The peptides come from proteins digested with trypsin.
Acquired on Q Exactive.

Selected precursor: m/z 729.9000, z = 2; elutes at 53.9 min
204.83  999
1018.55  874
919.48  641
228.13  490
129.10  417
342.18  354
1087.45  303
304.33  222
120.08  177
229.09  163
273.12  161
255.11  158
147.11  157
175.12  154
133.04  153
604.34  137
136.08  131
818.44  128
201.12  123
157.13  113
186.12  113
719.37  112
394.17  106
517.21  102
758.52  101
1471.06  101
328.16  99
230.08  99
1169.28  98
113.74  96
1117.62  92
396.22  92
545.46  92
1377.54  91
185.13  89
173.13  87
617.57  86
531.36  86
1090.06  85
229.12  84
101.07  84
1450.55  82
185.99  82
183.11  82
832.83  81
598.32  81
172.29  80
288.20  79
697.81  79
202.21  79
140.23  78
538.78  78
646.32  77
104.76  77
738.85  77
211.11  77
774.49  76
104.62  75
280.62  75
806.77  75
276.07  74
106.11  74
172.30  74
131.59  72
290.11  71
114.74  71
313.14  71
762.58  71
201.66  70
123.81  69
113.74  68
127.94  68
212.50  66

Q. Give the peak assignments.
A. {"y9": 1018.55, "y8": 919.48, "b2": 228.13, "b3": 342.18, "y1": 175.12, "y5": 604.34, "y7": 818.44, "y6": 719.37, "int(NNV)": 328.16, "y10": 1117.62, "imm(Q)": 101.07, "b2-NH3": 211.11}

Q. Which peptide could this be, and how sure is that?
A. LNNVVTVDQTISR (almost certain, 99%)

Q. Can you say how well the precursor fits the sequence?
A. Taking 729.8992 as the calculated m/z, the error equals +1.1 ppm.

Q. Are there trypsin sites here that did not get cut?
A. No missed sites.

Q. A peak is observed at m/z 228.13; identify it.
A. The signal at m/z 228.13 is annotated b2: the first 2 residues (LN), charge 1+.

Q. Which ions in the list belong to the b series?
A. b2 and b3.